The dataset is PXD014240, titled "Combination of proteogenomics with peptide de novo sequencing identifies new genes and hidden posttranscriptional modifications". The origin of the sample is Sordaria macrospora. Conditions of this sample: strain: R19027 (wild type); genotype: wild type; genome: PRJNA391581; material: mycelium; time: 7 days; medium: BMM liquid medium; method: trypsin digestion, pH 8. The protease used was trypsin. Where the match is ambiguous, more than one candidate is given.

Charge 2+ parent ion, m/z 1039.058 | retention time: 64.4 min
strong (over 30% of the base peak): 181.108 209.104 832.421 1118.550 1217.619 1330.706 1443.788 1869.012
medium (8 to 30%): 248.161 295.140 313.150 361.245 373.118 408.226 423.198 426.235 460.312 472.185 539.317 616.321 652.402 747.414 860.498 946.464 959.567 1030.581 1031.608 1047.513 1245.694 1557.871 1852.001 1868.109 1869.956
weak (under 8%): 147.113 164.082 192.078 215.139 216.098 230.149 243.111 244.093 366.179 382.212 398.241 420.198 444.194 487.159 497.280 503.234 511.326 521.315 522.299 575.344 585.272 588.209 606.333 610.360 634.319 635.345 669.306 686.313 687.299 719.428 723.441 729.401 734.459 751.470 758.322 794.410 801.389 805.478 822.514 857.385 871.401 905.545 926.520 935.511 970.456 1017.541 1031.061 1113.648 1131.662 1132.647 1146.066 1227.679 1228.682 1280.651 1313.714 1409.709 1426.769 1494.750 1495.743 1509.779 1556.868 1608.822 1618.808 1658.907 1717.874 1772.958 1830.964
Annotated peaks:
147.113	y1+
181.108	a2+
209.104	b2+
215.139	internal TI
216.098	internal NT
230.149	y2-H2O+
248.161	y2+
295.140	internal PNT-H2O
313.150	internal PNT
361.245	y3+
373.118	internal PC(+57.02)D
420.198	b4+
426.235	internal PNTI
460.312	y4+
472.185	internal PC(+57.02)DV
487.159	internal NPC(+57.02)D
503.234	b5-H2O+
539.317	internal PNTIL
575.344	y5+
585.272	internal PC(+57.02)DVL
616.321	b6-H2O+
652.402	internal PNTILI
686.313	internal PC(+57.02)DVLT
729.401	b7-H2O+
747.414	b7+
832.421	y7+
860.498	b8+
946.464	y8+
959.567	b9+
1047.513	y9+
1113.648	b11-H2O+
1118.550	y10+
1131.662	b11+
1217.619	y11+
1227.679	b12-H2O+
1228.682	b12-H2O+ isotope
1245.694	b12+
1330.706	y12+
1426.769	y13-NH3+
1443.788	y13+
1556.868	y14+
1852.001	y17-NH3+
1869.012	y17+
Rank 1: HAPNTILIVATNPC(+57.02)DVLTK
Match confidence: confident
Chemical formula: C91H153N25O28S; Theoretical neutral mass: 2076.1038 Da; Explained intensity: 77%; Bond coverage: 15 of 18; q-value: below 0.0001; From protein: L-lactate dehydrogenase (SMACR_01412, A0A8S8ZVU1); Residues: 119-137; Protein's organism: Sordaria macrospora; Order taken from the database: H1-A2, P3-N4, P13-C14